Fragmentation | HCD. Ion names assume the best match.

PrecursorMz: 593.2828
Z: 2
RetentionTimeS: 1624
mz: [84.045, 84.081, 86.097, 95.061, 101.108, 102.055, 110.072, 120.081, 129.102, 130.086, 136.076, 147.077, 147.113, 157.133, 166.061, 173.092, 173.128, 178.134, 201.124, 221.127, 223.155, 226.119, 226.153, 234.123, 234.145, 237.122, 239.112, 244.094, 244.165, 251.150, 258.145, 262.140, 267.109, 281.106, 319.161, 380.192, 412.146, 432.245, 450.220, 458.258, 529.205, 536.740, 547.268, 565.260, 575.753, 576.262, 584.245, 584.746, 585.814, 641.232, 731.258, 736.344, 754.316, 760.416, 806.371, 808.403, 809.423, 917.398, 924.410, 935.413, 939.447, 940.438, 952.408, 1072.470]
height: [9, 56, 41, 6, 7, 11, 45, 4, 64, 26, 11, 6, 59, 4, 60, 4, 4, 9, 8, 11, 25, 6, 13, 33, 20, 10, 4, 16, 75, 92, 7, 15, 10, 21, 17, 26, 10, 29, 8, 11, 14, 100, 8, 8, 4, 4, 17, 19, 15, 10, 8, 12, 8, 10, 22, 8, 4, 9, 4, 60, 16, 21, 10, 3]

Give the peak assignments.
mz,ion
147.113,y1
262.140,y2
319.161,y3
432.245,y4
547.268,y5
806.371,y7
935.413,y8
1072.470,y9
536.740,y9(2+)
251.150,b2
380.192,b3
754.316,b6
129.102,y1-18
130.086,y1-17
917.398,y8-18
223.155,a2
239.112,int HE-28
244.094,int QD
267.109,int HE
84.045,Imm-E-18
84.081,Imm-K-17
86.097,Imm-L/I
101.108,Imm-K
102.055,Imm-E
110.072,Imm-H

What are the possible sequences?
IHEMQDLGDK 0.99

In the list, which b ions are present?
b2, b3 and b6.

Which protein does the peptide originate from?
Lon protease homolog, mitochondrial (LONP1, P36776), residues 194 to 203.